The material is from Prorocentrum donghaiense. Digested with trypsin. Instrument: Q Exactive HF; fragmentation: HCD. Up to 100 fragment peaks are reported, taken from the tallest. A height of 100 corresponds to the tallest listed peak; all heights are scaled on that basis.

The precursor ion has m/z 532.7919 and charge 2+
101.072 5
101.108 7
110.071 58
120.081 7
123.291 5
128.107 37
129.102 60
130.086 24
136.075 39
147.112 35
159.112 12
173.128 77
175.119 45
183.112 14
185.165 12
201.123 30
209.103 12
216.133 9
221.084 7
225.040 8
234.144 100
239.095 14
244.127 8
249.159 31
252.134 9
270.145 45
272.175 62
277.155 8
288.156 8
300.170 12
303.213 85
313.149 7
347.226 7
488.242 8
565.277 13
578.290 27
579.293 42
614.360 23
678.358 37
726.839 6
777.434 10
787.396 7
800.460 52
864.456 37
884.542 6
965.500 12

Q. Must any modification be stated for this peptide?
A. Affirmative: oxidation on M6.

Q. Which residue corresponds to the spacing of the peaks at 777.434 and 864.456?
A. Gap 87.022: serine (S), residue mass 87.032.

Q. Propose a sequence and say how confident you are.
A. VTSVLM(ox)DKR
Estimated probability: 99%
Competing matches: none close

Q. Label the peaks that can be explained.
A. imm K at 101.108 | a2 at 173.128 | y1 at 175.119 | b2-H2O at 183.112 | b2 at 201.123 | b3-H2O at 270.145 | b3 at 288.156 | y2 at 303.213 | y4 at 565.277 | y5-CH4SO at 614.360 | y5 at 678.358 | y6 at 777.434 | y7-CH4SO at 800.460 | y7 at 864.456 | y8 at 965.500

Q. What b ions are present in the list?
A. b2 and b3.